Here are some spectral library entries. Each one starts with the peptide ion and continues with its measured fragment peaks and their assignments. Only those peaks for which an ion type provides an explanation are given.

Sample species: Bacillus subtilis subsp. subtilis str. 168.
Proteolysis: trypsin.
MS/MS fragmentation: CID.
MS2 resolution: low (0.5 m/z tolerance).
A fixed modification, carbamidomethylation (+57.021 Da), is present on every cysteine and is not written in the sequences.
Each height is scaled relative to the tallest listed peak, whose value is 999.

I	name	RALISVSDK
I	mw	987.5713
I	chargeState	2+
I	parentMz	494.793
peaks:
147.10:62 "y1"
244.16:44 "y2-H2O"
262.18:159 "y2"
313.27:61 "a3"
331.27:39 "y3-H2O"
341.18:59 "b3"
349.20:333 "y3"
350.25:44 "y3 M+1"
426.38:64 "a4"
448.32:75 "y4"
454.42:240 "b4"
455.45:46 "b4 M+1"
486.08:999 "prec-H2O²⁺"
523.37:109 "b5-H2O"
535.27:159 "y5"
541.44:222 "b5"
542.45:40 "b5 M+1"
640.51:605 "b6"
641.52:157 "b6 M+1"
648.42:59 "y6"
709.55:74 "b7-H2O"
727.53:425 "b7"
728.55:130 "b7 M+1"
825.55:42 "b8-NH3"
832.58:94 "y8"
842.56:827 "b8"
843.56:370 "b8 M+1"
Confidence: almost certain, 99%

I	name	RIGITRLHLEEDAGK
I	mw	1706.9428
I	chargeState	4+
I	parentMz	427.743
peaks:
204.14:46 "y2"
275.10:209 "y3"
390.30:46 "y4"
474.51:747 "b8²⁺"
478.83:999 "b12³⁺"
502.54:136 "b13³⁺"
519.39:132 "y5"
648.39:78 "y6"
Confidence: almost certain, 99%

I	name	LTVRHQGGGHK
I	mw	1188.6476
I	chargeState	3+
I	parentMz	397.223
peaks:
147.06:69 "y1"
187.16:122 "a2"
215.18:119 "b2"
368.14:333 "b6²⁺"
387.92:876 "b7-H2O²⁺"
391.26:999 "prec-H2O³⁺"
455.24:89 "y5"
488.54:597 "y9²⁺"
522.44:884 "b10²⁺"
539.00:416 "y10²⁺"
607.35:346 "b5"
Confidence: almost certain, 99%

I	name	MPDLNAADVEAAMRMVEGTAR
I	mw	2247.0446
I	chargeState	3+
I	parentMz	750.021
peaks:
344.17:46 "b3"
404.35:38 "y4"
457.34:27 "b4"
571.38:36 "b5"
597.10:102 "y11²⁺"
695.36:55 "b7-H2O"
706.70:999 "y20³⁺"
711.12:261 "y13²⁺"
768.69:150 "y14²⁺"
804.19:466 "y15²⁺"
839.75:449 "y16²⁺"
896.78:747 "y17²⁺"
953.35:373 "y18²⁺"
1010.85:476 "y19²⁺"
1059.35:448 "y20²⁺"
Confidence: almost certain, 99%